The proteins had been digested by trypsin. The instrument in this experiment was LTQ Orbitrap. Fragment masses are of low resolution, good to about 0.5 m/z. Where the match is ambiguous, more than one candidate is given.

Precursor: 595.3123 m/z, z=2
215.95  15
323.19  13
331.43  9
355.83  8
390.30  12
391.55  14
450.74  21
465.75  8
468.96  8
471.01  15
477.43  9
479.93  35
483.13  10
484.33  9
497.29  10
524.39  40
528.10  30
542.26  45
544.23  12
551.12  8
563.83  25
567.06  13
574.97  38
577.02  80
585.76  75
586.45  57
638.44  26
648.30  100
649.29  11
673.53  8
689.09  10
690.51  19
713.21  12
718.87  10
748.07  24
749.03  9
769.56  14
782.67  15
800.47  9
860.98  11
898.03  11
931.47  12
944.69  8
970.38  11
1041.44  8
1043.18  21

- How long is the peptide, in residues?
  The peptide is 15 residues long.

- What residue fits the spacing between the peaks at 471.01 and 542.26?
  Gap: 71.25 | Match: alanine (A) | Residue mass: 71.04

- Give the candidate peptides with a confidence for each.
  GSALAAAGGGSGSVK - high, 99%

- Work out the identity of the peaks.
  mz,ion
390.30,y4
648.30,y8
215.95,b3
471.01,b6
542.26,b7
713.21,b10
586.45,precursor-H2O++
649.29,y8 iso1

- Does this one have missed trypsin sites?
  No, none.

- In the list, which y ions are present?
  y4 and y8.

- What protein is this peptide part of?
  Expressed protein (LOC_Os11g43890, Q2R037), residues 117 to 131 (shared; other genes: 1).